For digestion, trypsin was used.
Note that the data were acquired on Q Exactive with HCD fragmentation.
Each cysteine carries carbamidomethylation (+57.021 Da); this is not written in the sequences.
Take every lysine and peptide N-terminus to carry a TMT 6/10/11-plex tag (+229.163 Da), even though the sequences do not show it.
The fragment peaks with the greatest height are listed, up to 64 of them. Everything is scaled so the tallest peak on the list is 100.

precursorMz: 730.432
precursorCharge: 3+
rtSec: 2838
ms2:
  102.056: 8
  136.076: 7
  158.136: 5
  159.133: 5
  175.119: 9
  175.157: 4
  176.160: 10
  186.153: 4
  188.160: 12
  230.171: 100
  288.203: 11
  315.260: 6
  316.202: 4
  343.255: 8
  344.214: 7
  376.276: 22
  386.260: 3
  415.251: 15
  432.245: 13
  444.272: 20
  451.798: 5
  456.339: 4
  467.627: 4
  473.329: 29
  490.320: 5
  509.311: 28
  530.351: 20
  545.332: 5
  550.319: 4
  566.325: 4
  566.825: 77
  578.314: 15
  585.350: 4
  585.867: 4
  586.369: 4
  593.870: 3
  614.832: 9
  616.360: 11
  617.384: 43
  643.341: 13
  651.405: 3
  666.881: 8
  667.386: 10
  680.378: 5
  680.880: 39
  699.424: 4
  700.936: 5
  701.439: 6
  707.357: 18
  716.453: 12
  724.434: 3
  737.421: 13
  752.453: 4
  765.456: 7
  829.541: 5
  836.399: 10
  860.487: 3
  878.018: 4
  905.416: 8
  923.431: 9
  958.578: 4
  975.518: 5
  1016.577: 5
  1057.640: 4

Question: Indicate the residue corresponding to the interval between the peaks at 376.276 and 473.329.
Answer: For a gap of 97.053, the match is proline (P), with residue mass 97.053.

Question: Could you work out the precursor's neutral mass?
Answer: Taking the proton mass 1.00728 off the m/z and then multiplying by 3 gives 2188.274 Da.

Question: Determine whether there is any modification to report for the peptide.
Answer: Yes. Modification list: oxidation on W1.

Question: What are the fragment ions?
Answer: y1 +K (376.276), y2 +P (473.329), y3 +G (530.351), y4 +S (617.384), y5 +V (716.453), y6 +L (829.541), y7 +E (958.578), y8 +V (1057.640), b1 +W[Oxidation] (432.245), b2 +L (545.332), b3^2 +K (451.798), b4^2 +D (509.311), b5^2 +D (566.825), b6^2 +V (616.360), b7^2 +E (680.880), b8^2 +L (737.421), y5-NH3 (699.424), precursor-H2O^3 (724.434), immonium E (102.056), whole tag (230.171)

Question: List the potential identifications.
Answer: W[Oxidation]LKDDVELVSGPK (90%)

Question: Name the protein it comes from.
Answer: Titin (Ttn, A2ASS6), residues 6251 to 6263.

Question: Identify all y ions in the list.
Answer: y1, y2, y3, y4, y5, y6, y7 and y8.